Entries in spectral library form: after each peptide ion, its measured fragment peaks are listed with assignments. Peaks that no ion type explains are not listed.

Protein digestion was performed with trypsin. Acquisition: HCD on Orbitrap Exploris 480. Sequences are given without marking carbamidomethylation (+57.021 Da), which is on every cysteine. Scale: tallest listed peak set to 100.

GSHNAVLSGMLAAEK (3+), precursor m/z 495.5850
102.055	38	immonium E
104.053	57	immonium M
110.071	72	immonium H
129.102	100	y_1-18
147.112	27	y_1
347.191	18	y_3
418.229	40	y_4
467.198	33	b_5
531.314	42	y_5
566.263	64	b_6
662.354	17	y_6
719.373	46	y_7
806.404	71	y_8
P(correct): 90%

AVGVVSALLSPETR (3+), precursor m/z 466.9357
102.055	24	immonium E
143.118	100	a_2
171.113	41	b_2
175.119	77	y_1
210.123	12	b_3-18
228.134	24	b_3
251.635	23	y_4^2
276.167	23	y_2
405.210	13	y_3
502.262	83	y_4
584.334	9	b_7
589.294	85	y_5
702.381	60	y_6
815.467	17	y_7
973.536	18	y_9
P(correct): 99%

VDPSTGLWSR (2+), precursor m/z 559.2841
175.119	25	y_1
187.107	21	a_2
215.102	23	b_2
448.228	13	y_3
452.237	100	y_8^2
618.336	30	y_5
719.385	44	y_6
806.414	55	y_7
903.471	70	y_8
P(correct): 99%